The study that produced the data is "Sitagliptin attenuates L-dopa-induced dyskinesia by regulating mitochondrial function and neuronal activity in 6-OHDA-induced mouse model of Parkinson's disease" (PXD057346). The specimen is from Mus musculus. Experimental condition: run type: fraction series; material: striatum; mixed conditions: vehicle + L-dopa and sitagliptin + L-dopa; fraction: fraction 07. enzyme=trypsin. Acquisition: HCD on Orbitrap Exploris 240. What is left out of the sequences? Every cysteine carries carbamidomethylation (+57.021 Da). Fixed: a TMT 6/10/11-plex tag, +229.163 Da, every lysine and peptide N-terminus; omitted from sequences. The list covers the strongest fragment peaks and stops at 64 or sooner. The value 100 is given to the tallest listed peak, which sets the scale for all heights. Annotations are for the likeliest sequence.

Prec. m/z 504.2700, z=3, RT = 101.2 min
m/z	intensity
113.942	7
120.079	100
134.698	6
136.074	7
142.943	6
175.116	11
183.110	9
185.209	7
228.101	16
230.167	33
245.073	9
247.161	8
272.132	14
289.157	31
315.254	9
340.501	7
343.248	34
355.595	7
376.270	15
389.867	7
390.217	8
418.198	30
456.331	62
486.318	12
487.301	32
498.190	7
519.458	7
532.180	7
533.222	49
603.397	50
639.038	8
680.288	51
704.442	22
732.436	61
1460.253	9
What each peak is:
mz,ion
175.116,y1 +R
289.157,y2 +N
418.198,y3 +E
533.222,y4 +D
680.288,y5 +F
343.248,b1 +L
456.331,b2 +L
603.397,b3 +F
732.436,b4 +E
272.132,y2-NH3
315.254,a1
704.442,a4
245.073,DE internal
120.079,imm(F)
230.167,whole tag
Assignment: LLFEVFDENR
Confidence: favoured
Competing matches: ILFEVFDENR (outside chance)
Precursor neutral mass: 1509.788 Da